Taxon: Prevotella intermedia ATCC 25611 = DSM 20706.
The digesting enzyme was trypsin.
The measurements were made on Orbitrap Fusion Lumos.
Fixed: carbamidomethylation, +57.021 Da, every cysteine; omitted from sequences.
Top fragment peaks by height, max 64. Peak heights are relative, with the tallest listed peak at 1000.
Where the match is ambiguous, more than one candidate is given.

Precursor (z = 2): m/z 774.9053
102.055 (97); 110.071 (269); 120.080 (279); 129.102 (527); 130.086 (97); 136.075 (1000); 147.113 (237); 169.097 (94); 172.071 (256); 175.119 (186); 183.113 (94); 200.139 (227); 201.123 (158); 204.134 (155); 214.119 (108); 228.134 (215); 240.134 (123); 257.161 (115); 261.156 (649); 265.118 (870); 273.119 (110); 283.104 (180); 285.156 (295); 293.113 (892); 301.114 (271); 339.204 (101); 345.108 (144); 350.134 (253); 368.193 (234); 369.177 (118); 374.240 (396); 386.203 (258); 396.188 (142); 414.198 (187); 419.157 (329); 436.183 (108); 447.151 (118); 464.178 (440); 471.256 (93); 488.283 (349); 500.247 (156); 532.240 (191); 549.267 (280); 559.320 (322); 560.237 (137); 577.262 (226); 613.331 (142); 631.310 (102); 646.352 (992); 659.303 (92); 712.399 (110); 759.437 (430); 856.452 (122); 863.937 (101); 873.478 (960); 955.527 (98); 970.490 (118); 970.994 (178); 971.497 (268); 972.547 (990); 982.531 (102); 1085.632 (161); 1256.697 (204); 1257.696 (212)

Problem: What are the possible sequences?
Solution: YEGNIVNISANIGGK
Assignment confidence: 0.99
Also possible: none

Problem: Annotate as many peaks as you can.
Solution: 136.075 [imm(Y)] | 646.352 [y7] | 972.547 [y10] | 873.478 [y9] | 293.113 [b2] | 265.118 [a2] | 261.156 [y3] | 129.102 [y1-H2O] | 464.178 [b4] | 759.437 [y8] | 374.240 [y4] | 488.283 [y5] | 559.320 [y6] | 285.156 [int GNI] | 549.267 [a5] | 301.114 [int EGN] | 386.203 [int NISA] | 172.071 [int GN] | 350.134 [b3] | 147.113 [y1] | 200.139 [int NI-CO] | 577.262 [b5] | 228.134 [int NI] | 1257.696 [y13 iso1] | 1256.697 [y13] | 414.198 [int EGNI] | 283.104 [int EGN-H2O] | 1085.632 [y11] | 201.123 [int IS] | 204.134 [y2] | 560.237 [b5-NH3] | 856.452 [y9-NH3] | 447.151 [b4-NH3] | 273.119 [int SAN] | 436.183 [a4] | 214.119 [int VN] | 955.527 [y10-NH3] | 102.055 [imm(E)] | 130.086 [y1-NH3] | 183.113 [int IS-H2O] | 471.256 [y5-NH3] | 659.303 [b6-NH3]

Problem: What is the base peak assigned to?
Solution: m/z: 136.075 | Ion: imm(Y) | Description: the immonium ion of tyrosine